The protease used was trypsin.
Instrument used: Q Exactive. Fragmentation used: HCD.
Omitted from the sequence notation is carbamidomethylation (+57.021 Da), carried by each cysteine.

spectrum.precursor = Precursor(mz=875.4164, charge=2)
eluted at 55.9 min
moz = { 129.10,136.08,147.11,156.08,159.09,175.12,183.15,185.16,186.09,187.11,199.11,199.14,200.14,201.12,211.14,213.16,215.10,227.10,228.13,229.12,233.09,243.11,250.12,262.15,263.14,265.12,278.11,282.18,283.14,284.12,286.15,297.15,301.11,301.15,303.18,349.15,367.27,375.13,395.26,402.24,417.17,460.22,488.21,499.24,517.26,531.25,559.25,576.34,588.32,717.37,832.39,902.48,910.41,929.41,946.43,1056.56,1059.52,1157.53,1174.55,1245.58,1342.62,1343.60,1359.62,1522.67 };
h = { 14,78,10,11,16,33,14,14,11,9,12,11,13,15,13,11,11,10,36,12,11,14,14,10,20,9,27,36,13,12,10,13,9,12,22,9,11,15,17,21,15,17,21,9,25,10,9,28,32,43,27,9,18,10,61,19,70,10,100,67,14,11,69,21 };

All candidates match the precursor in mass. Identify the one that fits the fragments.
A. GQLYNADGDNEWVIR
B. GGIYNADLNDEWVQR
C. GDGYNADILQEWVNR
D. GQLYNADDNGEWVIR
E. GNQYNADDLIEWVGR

Best fit: B
Matched b and y fragment ions: 3 for A, 12 for B, 1 for C, 3 for D and 1 for E.

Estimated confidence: near certain
Explained peaks: y1 (175.12) | y2 (303.18) | y3 (402.24) | y4 (588.32) | y5 (717.37) | y6 (832.39) | y7 (946.43) | y8 (1059.52) | y9 (1174.55) | y10 (1245.58) | y11 (1359.62) | b3 (228.13) | y2-NH3 (286.15) | y7-NH3 (929.41) | y9-NH3 (1157.53) | b5-NH3 (488.21) | b6-NH3 (559.25) | a3 (200.14) | internal NA (186.09) | internal DL-CO (201.12) | internal DL (229.12) | internal YN-CO (250.12) | internal YN (278.11) | internal NAD (301.11) | internal YNA (349.15) | Y immonium (136.08) | W immonium (159.09)